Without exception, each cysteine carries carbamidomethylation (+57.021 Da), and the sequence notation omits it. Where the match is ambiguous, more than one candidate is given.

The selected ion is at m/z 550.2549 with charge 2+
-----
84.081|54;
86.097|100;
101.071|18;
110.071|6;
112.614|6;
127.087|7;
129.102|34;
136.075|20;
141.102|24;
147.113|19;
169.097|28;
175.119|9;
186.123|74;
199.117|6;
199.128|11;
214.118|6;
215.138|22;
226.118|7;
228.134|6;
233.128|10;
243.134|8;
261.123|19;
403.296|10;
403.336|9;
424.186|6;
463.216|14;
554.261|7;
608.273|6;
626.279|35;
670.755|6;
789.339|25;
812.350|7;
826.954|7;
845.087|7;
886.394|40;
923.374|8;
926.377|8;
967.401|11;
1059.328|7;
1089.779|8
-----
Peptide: NVPYYSNDK
Confidence: near certain
Modifications: none
Precursor error: -2.7 ppm
Backbone bonds with an ion: 5 of 8
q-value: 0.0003
Species: Schistosoma mansoni
Neutral mass: 1098.495 Da
Ion assignments: immonium K-NH3 84.08, y1-H2O 129.10, immonium Y 136.08, y1 147.11, a2 186.12, b2 214.12, int. PYY 424.19, y4 463.22, y5-H2O 608.27, y5 626.28, y6 789.34, y7 886.39

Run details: This one is from Schistosoma mansoni. Recorded for this sample: material: esophageal fragment of adult worm; time: adult, 45 days after mouse infection. Protease: trypsin. The peptides were measured on Q Exactive HF.